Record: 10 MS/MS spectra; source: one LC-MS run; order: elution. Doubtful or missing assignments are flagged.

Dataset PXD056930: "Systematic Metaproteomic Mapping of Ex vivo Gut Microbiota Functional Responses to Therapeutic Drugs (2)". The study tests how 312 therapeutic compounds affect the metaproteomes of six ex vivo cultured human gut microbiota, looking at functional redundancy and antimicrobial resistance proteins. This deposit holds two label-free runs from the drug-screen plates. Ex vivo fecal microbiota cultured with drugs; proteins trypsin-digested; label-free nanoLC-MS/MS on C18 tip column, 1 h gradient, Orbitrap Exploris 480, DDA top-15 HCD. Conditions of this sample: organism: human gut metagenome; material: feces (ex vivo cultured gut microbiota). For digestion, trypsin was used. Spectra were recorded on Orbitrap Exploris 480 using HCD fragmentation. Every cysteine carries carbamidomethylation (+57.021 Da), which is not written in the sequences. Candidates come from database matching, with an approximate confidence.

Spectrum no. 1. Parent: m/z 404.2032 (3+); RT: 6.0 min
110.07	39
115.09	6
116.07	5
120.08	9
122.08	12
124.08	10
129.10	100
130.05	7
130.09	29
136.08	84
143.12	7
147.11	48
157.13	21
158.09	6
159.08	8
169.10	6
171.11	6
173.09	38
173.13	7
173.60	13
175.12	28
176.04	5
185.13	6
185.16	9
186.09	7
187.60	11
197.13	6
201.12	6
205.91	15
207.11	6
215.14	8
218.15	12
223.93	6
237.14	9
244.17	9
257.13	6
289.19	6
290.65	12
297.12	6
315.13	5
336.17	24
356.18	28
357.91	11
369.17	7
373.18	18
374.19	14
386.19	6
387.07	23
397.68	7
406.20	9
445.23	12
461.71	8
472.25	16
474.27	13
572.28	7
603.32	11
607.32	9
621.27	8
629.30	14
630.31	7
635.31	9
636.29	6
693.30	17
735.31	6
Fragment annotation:
| m/z | ion |
|---|---|
| 110.07 | imm. H |
| 129.10 | y1-H2O |
| 130.09 | y1-NH3 |
| 136.08 | imm. Y |
| 147.11 | y1 |
| 187.60 | b3++ |
| 201.12 | y2-NH3 |
| 218.15 | y2 |
| 237.14 | b2 |
| 257.13 | int GQA |
| 289.19 | y3 |
| 297.12 | int EGQ-H2O |
| 315.13 | int EGQ |
| 356.18 | b3-H2O |
| 369.17 | b6++ |
| 374.19 | b3 |
| 397.68 | b7++ |
| 445.23 | b4 |
| 461.71 | b8++ |
| 474.27 | y5 |
| 603.32 | y6 |
Shortlist:
#1 HVHAYEGQAAK 99%

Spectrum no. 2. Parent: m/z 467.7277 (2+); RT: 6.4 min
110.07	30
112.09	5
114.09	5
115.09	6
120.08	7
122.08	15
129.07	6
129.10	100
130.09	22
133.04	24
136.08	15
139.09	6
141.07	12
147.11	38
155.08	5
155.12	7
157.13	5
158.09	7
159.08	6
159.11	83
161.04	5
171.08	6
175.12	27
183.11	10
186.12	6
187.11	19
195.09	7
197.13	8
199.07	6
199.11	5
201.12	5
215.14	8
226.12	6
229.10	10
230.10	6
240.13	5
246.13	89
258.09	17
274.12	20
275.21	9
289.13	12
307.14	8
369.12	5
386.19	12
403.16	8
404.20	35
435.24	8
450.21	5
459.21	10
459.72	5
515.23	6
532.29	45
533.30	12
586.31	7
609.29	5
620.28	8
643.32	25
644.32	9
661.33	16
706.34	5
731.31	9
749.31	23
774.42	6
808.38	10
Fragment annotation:
| m/z | ion |
|---|---|
| 129.10 | y1-H2O |
| 130.09 | y1-NH3 |
| 133.04 | a1 |
| 147.11 | y1 |
| 246.13 | a2 |
| 274.12 | b2 |
| 275.21 | y2 |
| 386.19 | int PCK |
| 403.16 | b3 |
| 435.24 | y3 |
| 459.21 | prec-NH3++ |
| 515.23 | int EPCK |
| 532.29 | y4 |
| 643.32 | y5-H2O |
| 661.33 | y5 |
| 774.42 | y6 |
Shortlist:
#1 CLEPCKK 99%

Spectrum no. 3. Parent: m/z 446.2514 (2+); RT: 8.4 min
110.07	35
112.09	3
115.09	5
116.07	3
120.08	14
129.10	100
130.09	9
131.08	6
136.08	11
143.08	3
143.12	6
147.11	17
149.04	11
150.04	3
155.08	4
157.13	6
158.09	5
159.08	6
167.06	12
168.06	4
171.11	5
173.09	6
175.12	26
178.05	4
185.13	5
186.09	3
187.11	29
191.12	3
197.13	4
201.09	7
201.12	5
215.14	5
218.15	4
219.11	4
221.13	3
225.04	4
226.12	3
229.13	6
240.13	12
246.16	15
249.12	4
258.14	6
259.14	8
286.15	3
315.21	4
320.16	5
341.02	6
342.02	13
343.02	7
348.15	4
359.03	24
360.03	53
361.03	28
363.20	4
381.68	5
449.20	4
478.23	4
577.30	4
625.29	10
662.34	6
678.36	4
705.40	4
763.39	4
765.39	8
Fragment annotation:
| m/z | ion |
|---|---|
| 120.08 | imm. F |
| 187.11 | y2 |
| 258.14 | y5++ |
| 315.21 | y3 |
| 577.30 | b5 |
| 662.34 | y6 |
| 705.40 | b6 |
| 763.39 | y7 |
Shortlist:
#1 KTFAEKPA 60%

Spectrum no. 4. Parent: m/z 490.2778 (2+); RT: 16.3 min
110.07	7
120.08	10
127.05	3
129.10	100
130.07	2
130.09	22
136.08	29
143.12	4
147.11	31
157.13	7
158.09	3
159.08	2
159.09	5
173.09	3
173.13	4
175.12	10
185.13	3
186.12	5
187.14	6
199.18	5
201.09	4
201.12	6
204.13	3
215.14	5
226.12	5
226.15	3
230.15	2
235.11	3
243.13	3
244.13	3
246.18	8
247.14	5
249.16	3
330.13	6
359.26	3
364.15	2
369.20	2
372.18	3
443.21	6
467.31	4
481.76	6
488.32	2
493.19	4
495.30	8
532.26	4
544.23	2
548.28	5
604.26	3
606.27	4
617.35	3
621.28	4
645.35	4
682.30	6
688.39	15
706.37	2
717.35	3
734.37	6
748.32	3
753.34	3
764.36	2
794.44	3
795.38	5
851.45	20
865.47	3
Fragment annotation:
| m/z | ion |
|---|---|
| 129.10 | y1-H2O |
| 130.09 | y1-NH3 |
| 136.08 | imm. Y |
| 147.11 | y1 |
| 246.18 | y2 |
| 330.13 | int AEE |
| 359.26 | y3 |
| 364.15 | int YAE |
| 372.18 | int EEL |
| 443.21 | int AEEL |
| 481.76 | prec-NH3++ |
| 493.19 | int YAEE |
| 604.26 | b5-NH3 |
| 617.35 | y5 |
| 621.28 | b5 |
| 688.39 | y6 |
| 717.35 | b6-NH3 |
| 734.37 | b6 |
| 851.45 | y7 |
Shortlist:
#1 KYAEELVK 99%

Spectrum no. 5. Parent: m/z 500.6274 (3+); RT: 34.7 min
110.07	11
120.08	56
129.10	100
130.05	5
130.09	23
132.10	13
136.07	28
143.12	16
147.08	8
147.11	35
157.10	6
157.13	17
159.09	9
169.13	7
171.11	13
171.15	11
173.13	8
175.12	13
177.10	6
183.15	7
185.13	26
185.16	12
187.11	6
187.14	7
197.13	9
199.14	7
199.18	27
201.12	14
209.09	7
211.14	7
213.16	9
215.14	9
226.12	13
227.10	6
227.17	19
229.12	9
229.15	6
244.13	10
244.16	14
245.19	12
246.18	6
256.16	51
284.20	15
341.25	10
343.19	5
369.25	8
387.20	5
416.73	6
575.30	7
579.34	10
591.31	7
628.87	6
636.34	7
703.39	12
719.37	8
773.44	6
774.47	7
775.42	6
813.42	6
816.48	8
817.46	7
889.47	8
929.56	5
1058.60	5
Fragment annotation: nothing assigned
Shortlist: no confident match

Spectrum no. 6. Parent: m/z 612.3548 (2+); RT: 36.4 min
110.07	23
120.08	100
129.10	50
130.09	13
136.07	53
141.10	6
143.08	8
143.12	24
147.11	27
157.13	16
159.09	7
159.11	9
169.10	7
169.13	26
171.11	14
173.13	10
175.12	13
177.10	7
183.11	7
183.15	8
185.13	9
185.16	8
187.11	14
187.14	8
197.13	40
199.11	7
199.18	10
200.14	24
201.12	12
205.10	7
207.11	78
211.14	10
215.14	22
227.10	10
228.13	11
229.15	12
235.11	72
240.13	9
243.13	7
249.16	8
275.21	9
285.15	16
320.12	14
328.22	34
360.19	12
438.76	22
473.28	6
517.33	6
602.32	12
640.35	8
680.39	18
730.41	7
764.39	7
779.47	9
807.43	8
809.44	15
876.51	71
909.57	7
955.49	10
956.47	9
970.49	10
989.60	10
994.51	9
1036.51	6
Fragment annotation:
| m/z | ion |
|---|---|
| 120.08 | imm. F |
| 129.10 | y1-H2O |
| 130.09 | y1-NH3 |
| 136.07 | imm. Y |
| 147.11 | y1 |
| 169.13 | int PV-CO |
| 183.15 | int LP-CO |
| 197.13 | int PV |
| 207.11 | a2 |
| 211.14 | int LP |
| 215.14 | int LE-CO |
| 235.11 | b2 |
| 243.13 | int LE |
| 275.21 | y2 |
| 360.19 | int PVY |
| 438.76 | y7++ |
| 517.33 | y4 |
| 602.32 | int PVYLE |
| 680.39 | y5 |
| 730.41 | int PVYLEK |
| 779.47 | y6 |
| 876.51 | y7 |
| 989.60 | y8 |
Shortlist:
#1 SFLPVYLEKK 99%

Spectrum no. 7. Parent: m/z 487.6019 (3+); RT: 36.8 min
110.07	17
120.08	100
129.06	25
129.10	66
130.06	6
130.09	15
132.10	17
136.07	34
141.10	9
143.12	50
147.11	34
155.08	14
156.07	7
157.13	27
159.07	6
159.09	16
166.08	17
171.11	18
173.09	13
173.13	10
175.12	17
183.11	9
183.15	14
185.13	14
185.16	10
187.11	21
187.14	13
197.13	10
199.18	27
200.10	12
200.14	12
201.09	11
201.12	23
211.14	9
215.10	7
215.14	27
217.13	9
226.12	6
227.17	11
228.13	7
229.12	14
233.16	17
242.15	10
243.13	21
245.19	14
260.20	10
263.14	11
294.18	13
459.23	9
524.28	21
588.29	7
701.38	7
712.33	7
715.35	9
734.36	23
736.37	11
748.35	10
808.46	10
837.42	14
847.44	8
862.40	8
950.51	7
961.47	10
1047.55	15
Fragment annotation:
| m/z | ion |
|---|---|
| 110.07 | imm. H |
| 120.08 | imm. F |
| 129.06 | b2 |
| 129.10 | y1-H2O |
| 130.09 | y1-NH3 |
| 147.11 | y1 |
| 200.10 | b3 |
| 242.15 | int GAI |
| 294.18 | y2 |
| 524.28 | y9++ |
| 736.37 | y6 |
| 837.42 | y7 |
| 950.51 | y8 |
| 1047.55 | y9 |
Shortlist:
#1 AGAITPLTHSAFFK 99%

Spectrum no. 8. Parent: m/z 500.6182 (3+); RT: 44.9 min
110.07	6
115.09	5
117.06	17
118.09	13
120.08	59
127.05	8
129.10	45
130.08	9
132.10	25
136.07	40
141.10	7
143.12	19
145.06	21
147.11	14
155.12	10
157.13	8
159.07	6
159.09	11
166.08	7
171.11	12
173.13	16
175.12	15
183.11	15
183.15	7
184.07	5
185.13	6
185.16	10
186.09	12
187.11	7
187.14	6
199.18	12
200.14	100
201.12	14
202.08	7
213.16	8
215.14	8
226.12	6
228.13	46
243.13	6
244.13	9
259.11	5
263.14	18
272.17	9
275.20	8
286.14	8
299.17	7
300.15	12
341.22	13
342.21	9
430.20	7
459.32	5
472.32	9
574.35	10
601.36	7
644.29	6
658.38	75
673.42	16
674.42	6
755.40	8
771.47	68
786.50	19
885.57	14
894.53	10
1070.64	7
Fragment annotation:
| m/z | ion |
|---|---|
| 117.06 | a2 |
| 127.05 | b2-H2O |
| 129.10 | y1-H2O |
| 130.08 | y1-NH3 |
| 145.06 | b2 |
| 147.11 | y1 |
| 184.07 | b3-H2O |
| 202.08 | b3 |
| 275.20 | y2 |
| 459.32 | y4 |
| 574.35 | y5 |
| 673.42 | y6 |
| 786.50 | y7 |
| 885.57 | y8 |
| 1070.64 | y10 |
Shortlist:
#1 GSGDLGQVLVDAIKK 99%

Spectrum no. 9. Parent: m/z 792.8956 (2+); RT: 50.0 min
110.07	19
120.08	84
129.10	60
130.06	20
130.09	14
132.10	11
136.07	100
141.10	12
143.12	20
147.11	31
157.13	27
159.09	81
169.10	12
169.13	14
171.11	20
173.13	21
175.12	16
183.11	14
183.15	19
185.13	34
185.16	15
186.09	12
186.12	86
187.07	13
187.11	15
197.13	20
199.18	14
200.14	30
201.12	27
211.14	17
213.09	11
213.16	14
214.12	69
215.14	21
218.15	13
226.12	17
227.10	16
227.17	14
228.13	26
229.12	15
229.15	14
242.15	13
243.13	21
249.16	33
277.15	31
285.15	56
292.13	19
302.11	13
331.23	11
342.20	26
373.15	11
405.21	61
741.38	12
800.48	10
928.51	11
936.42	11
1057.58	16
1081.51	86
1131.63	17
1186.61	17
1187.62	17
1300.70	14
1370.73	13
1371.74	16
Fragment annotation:
| m/z | ion |
|---|---|
| 120.08 | imm. F |
| 129.10 | y1-H2O |
| 130.09 | y1-NH3 |
| 136.07 | imm. Y |
| 147.11 | y1 |
| 249.16 | a2 |
| 277.15 | b2 |
| 405.21 | b3 |
| 1081.51 | y10 |
Shortlist:
#1 LYQVPGGMFSNMLK 30%

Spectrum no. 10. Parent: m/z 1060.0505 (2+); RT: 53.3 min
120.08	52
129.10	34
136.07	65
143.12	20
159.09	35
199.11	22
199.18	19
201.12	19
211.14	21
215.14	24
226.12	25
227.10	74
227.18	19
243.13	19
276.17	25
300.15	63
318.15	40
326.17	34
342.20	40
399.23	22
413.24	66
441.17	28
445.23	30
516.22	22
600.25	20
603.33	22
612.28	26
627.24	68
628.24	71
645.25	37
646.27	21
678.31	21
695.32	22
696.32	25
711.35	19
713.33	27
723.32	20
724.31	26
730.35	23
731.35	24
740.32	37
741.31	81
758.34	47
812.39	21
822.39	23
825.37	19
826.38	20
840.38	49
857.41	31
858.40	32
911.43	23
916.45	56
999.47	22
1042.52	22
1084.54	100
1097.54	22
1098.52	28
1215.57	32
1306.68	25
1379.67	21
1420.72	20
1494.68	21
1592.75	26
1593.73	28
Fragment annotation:
| m/z | ion |
|---|---|
| 129.10 | y1-H2O |
| 136.07 | imm. Y |
| 199.18 | a2 |
| 227.18 | b2 |
| 300.15 | int LDA |
| 342.20 | b3 |
| 413.24 | b4 |
| 603.33 | y5 |
| 916.45 | y8 |
| 1084.54 | y10 |
| 1215.57 | y11 |
| 1592.75 | y14 |
Shortlist:
#1 LLDAIVDYMPAPTDVEDIK with an M+1 precursor 85%